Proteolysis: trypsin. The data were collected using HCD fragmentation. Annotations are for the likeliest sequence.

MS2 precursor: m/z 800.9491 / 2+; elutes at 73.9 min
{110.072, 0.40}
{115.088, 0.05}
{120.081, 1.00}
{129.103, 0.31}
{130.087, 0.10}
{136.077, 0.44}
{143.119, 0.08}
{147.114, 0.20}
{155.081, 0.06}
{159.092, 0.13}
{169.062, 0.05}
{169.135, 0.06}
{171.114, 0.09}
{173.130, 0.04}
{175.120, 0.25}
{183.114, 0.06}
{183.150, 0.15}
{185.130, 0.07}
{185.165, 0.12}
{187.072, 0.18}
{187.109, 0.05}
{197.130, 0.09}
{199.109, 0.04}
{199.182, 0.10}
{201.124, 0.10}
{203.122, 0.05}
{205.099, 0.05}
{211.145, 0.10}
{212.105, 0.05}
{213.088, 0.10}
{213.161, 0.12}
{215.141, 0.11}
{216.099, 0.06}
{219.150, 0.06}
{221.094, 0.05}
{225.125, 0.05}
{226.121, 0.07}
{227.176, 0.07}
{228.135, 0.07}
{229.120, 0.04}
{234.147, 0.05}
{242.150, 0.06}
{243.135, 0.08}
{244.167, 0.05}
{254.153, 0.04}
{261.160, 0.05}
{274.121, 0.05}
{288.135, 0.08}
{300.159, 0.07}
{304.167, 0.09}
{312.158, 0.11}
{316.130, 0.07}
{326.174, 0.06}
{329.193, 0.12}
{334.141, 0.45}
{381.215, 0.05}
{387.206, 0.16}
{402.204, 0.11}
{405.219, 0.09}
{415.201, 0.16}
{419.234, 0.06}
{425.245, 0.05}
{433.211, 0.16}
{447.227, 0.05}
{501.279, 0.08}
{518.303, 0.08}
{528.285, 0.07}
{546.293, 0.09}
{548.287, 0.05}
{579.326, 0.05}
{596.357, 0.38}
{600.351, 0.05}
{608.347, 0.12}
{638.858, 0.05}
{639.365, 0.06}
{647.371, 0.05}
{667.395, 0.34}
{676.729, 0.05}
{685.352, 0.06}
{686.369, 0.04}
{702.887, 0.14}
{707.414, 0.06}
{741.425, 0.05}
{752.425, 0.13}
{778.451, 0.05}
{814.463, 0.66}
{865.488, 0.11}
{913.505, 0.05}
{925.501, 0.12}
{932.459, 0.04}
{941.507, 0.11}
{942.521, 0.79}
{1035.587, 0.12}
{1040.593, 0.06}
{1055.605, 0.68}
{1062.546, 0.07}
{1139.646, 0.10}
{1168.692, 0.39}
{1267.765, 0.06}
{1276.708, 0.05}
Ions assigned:
120.081	imm(F)
143.119	internal-AV-CO
155.081	internal-GP
169.062	b2-H2O
171.114	internal-AV
175.120	y1
185.165	internal-VL-CO
187.072	b2
199.182	internal-LL-CO
205.099	internal-GF
213.161	internal-VL
227.176	internal-LL
228.135	internal-AVG
242.150	internal-LQ
254.153	internal-VGP
304.167	internal-GFV
316.130	b3-H2O
329.193	y3
334.141	b3
387.206	internal-FAPA
405.219	a4
415.201	b4-H2O
433.211	b4
518.303	a5
528.285	b5-H2O
546.293	b5
579.326	y6-NH3
596.357	y6
667.395	y7
814.463	y8
925.501	y9-NH3
942.521	y9
1055.605	y10
1168.692	y11
1267.765	y12
Peptide call: EGFVLLQFAPAVGPR
Match probability: 99%
Mods: none
Formula: C76H117N19O19
Theoretical neutral mass: 1599.8773 Da
Error: +4.0 ppm
Share of listed intensity explained: 56%
Backbone bonds with an ion: 10 of 14
Neutral mass: 1599.884 Da